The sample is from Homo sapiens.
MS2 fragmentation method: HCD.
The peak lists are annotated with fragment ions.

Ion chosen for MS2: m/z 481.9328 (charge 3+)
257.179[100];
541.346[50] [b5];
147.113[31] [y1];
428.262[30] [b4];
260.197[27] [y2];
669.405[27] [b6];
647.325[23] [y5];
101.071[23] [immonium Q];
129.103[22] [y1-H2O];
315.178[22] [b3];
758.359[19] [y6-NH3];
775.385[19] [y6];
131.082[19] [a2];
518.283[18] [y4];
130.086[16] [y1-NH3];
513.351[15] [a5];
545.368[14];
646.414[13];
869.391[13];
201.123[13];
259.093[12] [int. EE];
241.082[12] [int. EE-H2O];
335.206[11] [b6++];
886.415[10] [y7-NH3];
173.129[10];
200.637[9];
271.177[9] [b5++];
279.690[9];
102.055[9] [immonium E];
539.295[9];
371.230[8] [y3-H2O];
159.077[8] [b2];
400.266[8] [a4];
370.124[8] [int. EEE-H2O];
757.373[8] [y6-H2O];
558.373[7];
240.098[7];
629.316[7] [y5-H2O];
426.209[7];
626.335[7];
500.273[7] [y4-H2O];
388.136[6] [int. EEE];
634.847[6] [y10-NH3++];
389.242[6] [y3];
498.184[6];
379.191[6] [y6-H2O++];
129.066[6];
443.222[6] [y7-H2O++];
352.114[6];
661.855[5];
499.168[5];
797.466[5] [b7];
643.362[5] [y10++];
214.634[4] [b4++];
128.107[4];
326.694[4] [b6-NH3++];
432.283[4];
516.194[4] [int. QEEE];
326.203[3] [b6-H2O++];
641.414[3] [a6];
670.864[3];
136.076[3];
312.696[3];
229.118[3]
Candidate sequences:
* SARLLQQEEEIK (near certain)
Elemental formula: C61H106N18O22; Calculated monoisotopic mass: 1442.7729 Da; Share of listed intensity explained: 67%; Backbone bonds with an ion: 10 of 11; Measured neutral mass: 1442.777 Da